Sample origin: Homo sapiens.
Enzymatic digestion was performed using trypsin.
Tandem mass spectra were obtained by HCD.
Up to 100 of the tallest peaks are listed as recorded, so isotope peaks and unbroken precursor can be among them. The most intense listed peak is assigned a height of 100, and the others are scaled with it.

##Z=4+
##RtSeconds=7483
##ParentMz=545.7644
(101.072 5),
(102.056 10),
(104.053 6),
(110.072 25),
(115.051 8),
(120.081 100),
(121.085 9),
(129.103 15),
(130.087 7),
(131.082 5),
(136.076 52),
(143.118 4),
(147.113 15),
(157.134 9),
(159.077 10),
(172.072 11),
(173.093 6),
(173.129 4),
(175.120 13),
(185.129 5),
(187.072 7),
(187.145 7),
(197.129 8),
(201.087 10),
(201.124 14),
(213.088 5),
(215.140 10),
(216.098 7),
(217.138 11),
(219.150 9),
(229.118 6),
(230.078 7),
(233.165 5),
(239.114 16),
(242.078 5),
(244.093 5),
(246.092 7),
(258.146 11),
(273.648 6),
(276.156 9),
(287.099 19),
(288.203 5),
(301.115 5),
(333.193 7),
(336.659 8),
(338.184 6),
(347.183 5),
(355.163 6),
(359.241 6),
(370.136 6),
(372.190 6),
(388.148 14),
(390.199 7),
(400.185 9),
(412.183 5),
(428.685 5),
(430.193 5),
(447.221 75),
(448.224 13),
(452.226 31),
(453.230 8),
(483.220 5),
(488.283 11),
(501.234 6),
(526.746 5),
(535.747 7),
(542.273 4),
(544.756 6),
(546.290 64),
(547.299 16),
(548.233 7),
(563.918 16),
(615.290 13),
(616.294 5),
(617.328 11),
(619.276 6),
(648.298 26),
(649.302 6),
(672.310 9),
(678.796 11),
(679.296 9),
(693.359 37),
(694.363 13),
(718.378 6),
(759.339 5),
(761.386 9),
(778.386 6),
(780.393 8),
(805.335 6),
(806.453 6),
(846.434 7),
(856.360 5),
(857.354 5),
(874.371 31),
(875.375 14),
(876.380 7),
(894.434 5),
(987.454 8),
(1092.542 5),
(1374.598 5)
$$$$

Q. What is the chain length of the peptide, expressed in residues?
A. 21 residues in total.

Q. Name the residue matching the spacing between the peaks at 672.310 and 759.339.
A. Peak-to-peak difference 87.029; matches serine (S), residue mass 87.032.

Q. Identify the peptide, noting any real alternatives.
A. HTVNYGSDLTGGGDLFVGNEK, 99%

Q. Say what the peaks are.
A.
147.113 y1
276.156 y2
390.199 y3
447.221 y4
273.648 y5²⁺
693.359 y6
347.183 y6²⁺
1092.542 y11
239.114 b2
338.184 b3
452.226 b4
615.290 b5
672.310 b6
336.659 b6²⁺
759.339 b7
874.371 b8
987.454 b9
1374.598 b14
129.103 y1-H2O
130.087 y1-NH3
258.146 y2-H2O
372.190 y3-H2O
430.193 y4-NH3
856.360 b8-H2O
428.685 b8-H2O²⁺
535.747 b10-H2O²⁺
678.796 b14-H2O²⁺
115.051 internal GG
131.082 internal TG-CO
159.077 internal TG
172.072 internal GN
173.129 internal TV-CO
187.145 internal LT-CO
197.129 internal LT-H2O
201.124 internal TV
215.140 internal LT
216.098 internal TGG
229.118 internal DL
230.078 internal GGD
244.093 internal NE
287.099 internal GGGD
301.115 internal GNE
400.185 internal VGNE
102.056 E immonium
110.072 H immonium
120.081 F immonium
136.076 Y immonium
121.085 F immonium isotope
448.224 y4 isotope
453.230 b4 isotope
616.294 b5 isotope
679.296 b14-H2O²⁺ isotope
694.363 y6 isotope
875.375 b8 isotope
876.380 b8 2nd isotope

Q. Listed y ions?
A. y1, y2, y3, y4, y5, y6 and y11.

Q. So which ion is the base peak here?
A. The ion F immonium gives the peak at m/z 120.081; it corresponds to the immonium ion of phenylalanine.